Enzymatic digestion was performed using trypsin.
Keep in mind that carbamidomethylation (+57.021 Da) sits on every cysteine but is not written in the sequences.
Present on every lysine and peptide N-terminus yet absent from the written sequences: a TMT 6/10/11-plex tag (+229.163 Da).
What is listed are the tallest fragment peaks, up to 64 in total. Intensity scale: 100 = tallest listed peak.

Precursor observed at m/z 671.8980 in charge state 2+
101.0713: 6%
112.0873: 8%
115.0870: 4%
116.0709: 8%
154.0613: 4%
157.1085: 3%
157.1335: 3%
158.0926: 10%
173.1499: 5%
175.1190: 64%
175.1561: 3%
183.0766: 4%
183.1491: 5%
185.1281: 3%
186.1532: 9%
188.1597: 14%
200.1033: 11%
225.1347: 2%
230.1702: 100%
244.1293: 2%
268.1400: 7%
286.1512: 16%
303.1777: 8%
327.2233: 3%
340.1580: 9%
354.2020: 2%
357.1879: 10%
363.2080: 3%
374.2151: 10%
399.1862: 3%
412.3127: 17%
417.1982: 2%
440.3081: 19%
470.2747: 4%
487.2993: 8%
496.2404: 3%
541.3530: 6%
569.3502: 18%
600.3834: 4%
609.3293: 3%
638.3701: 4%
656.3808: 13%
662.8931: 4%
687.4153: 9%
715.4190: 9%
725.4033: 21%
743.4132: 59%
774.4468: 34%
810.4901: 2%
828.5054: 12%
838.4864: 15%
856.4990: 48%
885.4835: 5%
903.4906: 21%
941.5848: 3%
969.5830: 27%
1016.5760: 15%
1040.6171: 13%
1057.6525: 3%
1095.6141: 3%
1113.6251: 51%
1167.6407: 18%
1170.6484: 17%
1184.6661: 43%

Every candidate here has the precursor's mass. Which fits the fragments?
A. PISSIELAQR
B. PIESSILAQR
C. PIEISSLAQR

B; PIESSILAQR. Totals of matched b and y ions: 11 for A, 17 for B and 13 for C.

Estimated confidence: 0.99
Peak identities:
ion	m/z
imm Q	101.07
imm R-NH3	112.09
y1-H2O	157.11
int. LA-CO	157.13
y1-NH3	158.09
y1	175.12
int. LA	185.13
int. AQ	200.10
cleaved tag	230.17
y2-NH3	286.15
y2	303.18
b1	327.22
y3-NH3	357.19
y3	374.22
a2	412.31
int. IESS	417.20
b2	440.31
y4-NH3	470.27
y4	487.30
a3	541.35
b3	569.35
y5	600.38
b4-H2O	638.37
b4	656.38
precursor-H2O 2+	662.89
y6	687.42
a5	715.42
b5-H2O	725.40
b5	743.41
y7	774.45
a6	828.51
b6-H2O	838.49
b6	856.50
y8-H2O	885.48
y8	903.49
a7	941.58
b7	969.58
y9	1016.58
b8	1040.62